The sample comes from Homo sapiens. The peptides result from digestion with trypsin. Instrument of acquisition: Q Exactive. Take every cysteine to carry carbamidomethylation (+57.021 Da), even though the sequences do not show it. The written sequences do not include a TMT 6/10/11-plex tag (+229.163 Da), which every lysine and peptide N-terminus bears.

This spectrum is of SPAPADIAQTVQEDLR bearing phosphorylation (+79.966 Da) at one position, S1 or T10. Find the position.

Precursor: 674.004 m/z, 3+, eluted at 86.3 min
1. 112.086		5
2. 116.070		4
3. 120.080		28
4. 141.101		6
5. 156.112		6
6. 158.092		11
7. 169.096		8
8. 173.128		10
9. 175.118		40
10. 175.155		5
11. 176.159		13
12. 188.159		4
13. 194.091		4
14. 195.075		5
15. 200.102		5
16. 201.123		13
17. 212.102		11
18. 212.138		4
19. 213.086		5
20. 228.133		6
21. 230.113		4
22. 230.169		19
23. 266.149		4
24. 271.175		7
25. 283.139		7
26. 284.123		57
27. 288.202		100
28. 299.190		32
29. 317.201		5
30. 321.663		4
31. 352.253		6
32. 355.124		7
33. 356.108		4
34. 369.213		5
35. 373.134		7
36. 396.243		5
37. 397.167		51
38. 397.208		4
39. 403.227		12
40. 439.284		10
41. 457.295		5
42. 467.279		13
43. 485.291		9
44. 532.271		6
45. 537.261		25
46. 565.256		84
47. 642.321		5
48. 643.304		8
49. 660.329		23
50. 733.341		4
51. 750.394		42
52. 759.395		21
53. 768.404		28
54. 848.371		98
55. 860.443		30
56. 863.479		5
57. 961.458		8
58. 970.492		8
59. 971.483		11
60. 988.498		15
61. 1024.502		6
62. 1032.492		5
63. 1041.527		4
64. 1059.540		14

b1 at 397.167, b3 at 565.256 and b6 at 848.371: consistent with S1, not with T10. Position of the modification: S1. Written out: S[Phospho]PAPADIAQTVQEDLR.

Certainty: almost certain
Ion assignments: 112.086 is immonium R-NH3, 141.101 is int. PA-CO, 158.092 is y1-NH3, 169.096 is int. PA, 173.128 is int. TV-CO, 175.118 is y1, 200.102 is int. AQ, 201.123 is int. TV, 212.102 is int. QT-H2O, 228.133 is int. VQ, 230.113 is int. QT, 230.169 is tag ion, 266.149 is int. PAP, 271.175 is y2-NH3, 284.123 is int. PAD, 288.202 is y2, 321.663 is y5-H2O++, 355.124 is int. QED-H2O, 373.134 is int. QED, 396.243 is b2-H3PO4, 397.167 is b1, 397.208 is int. PADI, 403.227 is y3, 467.279 is b3-H3PO4, 532.271 is y4, 537.261 is a3, 565.256 is b3, 642.321 is y5-H2O, 643.304 is y5-NH3, 660.329 is y5, 733.341 is b5, 750.394 is b6-H3PO4, 759.395 is y6, 848.371 is b6, 860.443 is y7, 863.479 is b7-H3PO4, 961.458 is b7, 970.492 is y8-H2O, 971.483 is y8-NH3, 988.498 is y8, 1032.492 is b8, 1041.527 is y9-H2O, 1059.540 is y9